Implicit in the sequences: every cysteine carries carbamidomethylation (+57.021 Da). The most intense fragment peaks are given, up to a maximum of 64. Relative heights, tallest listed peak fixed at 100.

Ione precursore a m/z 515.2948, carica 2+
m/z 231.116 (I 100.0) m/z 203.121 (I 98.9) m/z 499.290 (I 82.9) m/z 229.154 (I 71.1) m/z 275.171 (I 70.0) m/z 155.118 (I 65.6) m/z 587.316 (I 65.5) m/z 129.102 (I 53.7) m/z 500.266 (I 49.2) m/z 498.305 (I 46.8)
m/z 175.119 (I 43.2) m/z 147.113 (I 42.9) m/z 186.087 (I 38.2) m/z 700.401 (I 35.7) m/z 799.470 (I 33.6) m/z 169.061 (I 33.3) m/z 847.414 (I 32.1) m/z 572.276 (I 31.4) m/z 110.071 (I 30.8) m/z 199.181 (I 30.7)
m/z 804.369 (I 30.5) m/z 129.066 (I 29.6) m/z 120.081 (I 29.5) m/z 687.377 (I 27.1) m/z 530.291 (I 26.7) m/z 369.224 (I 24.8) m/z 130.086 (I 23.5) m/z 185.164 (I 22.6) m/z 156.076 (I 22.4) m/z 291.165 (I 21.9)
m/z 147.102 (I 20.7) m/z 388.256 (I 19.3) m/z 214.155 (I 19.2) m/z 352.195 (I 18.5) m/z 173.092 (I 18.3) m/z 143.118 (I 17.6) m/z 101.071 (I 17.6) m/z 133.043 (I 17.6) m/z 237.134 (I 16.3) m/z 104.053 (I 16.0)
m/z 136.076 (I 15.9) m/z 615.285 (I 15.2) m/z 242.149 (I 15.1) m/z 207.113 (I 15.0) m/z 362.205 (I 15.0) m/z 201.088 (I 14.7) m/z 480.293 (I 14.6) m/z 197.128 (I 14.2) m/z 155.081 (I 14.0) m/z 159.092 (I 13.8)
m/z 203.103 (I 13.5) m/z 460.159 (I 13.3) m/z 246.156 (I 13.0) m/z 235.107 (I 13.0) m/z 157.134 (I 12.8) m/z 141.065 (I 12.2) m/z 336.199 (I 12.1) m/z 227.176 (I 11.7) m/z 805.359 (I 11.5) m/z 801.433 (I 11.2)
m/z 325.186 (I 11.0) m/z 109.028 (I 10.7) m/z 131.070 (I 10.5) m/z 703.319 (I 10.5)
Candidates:
1. VMVLGPAASGK (0.99)
Modifications: none
Formula: C45H80N12O13S
Theoretical neutral mass: 1028.5689 Da
Intensity explained: 29%
Bonds covered: 7 of 10
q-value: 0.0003
Protein match: adenylate kinase (CHLRE_12g519950v5, A0A2K3D425)
Position in protein: 1241-1251
Neutral mass: 1028.575 Da
Order not fixed by the main ion series: V1-M2, P6-A7, S9-G10
Annotated peaks: 231.116: b2+, 203.121: a2+, 587.316: y7+, 129.102: y1-H2O+, 147.113: y1+, 700.401: y8+, 799.470: y9+, 530.291: y6+, 130.086: y1-NH3+, 291.165: y3+, 104.053: immonium M, 362.205: y4+

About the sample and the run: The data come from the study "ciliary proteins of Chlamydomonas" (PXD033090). Source organism: Chlamydomonas reinhardtii. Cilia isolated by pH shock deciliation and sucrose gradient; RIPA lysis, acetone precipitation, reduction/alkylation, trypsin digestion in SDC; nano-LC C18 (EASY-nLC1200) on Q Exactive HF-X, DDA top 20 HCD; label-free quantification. Experimental condition: strain: 21gr (CC-1690, mt+); genotype: wild type; material: cilia. Protease for the digest: trypsin. Tandem mass spectra were obtained by HCD.